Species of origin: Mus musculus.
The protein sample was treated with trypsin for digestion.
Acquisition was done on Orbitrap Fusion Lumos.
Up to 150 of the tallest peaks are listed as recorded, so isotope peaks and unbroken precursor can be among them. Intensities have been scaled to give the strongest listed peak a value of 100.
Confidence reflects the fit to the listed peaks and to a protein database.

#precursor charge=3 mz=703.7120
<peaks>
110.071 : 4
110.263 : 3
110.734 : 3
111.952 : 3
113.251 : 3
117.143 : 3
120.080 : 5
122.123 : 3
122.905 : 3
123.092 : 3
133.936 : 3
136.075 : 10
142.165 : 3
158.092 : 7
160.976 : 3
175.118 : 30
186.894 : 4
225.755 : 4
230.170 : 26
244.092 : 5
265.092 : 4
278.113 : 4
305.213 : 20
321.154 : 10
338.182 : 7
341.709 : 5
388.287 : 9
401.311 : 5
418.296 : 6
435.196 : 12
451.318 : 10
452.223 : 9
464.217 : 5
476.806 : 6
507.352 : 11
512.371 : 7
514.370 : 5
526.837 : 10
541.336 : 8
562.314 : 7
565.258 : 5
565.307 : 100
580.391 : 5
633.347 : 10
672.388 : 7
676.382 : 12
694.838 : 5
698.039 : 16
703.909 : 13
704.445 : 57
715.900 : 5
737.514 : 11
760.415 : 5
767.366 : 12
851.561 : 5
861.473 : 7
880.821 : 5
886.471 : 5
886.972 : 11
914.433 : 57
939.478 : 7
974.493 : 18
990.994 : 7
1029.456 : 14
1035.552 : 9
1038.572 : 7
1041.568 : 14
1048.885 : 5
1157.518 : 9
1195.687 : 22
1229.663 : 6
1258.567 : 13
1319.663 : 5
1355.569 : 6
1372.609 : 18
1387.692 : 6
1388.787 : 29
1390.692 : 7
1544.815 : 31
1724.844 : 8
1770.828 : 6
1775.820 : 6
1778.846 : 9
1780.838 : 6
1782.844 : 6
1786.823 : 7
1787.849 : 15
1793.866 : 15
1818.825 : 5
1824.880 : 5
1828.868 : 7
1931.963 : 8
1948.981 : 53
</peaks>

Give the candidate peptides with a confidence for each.
(+304.21)-K(+304.21)NTQDFSDINYR
Est. probability: 99%

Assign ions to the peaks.
175.118: y1
338.182: y2
452.223: y3
565.307: y4
767.366: y6
914.433: y7
1029.456: y8
1157.518: y9
1258.567: y10
1372.609: y11
737.514: b1
851.561: b2
476.806: b3^2
1195.687: b5
1544.815: b8
886.471: b10^2
158.092: y1-NH3
321.154: y2-NH3
435.196: y3-NH3
698.039: precursor-NH3^3
244.092: QD internal
278.113: NY internal
120.080: imm F
136.075: imm Y
305.213: cleaved tag
886.972: b10^2 iso1

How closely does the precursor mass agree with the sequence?
Calc. m/z 703.7122, error -0.3 ppm.

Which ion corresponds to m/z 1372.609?
m/z 1372.609 represents y11, namely the last 11 residues (NTQDFSDINYR), charge 1+.

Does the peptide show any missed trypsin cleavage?
1 in total, after K1.